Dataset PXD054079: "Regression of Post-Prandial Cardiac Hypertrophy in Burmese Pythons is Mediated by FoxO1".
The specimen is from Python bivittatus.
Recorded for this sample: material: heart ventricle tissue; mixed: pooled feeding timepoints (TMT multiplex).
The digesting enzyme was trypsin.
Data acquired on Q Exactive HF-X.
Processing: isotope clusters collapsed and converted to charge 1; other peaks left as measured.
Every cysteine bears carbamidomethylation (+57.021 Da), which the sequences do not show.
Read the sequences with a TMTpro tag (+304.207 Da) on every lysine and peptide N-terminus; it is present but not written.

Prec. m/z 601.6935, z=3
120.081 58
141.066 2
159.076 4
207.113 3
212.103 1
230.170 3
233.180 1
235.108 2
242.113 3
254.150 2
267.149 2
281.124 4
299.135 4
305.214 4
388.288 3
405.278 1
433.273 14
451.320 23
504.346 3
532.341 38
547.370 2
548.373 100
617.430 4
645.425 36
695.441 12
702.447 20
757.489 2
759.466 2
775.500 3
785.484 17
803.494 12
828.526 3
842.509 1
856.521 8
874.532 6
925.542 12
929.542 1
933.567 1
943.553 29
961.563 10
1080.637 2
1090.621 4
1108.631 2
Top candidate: QVIGTASFFPK
Posterior probability: 0.99
Competing matches: none found
Modified residues: only the fixed ones
Precursor error: -0.0 ppm
Matched intensity: 90%
Backbone bonds with an ion: 10 of 10
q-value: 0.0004
Protein match: Four and a half LIM domains protein 1 (FHL1, A0A9F2NR56)
Taxon: Python bivittatus
Order not shown by the fragments: none
Matched peaks: 548.373: y2; 120.081: imm F; 532.341: b2; 645.425: b3; 943.553: b7-H2O; 451.320: y1; 702.447: b4; 785.484: b5-H2O; 433.273: b1; 803.494: b5; 695.441: y3; 961.563: b7; 856.521: b6-H2O; 874.532: b6; 305.214: intact tag; 617.430: a3; 159.076: int(GT); 1090.621: b8-H2O; 504.346: a2; 775.500: a5; 207.113: int(SF-CO); 141.066: int(GT-H2O); 235.108: int(SF); 1108.631: b8; 1080.637: a8; 929.542: y5; 842.509: y4; 405.278: a1; 933.567: a7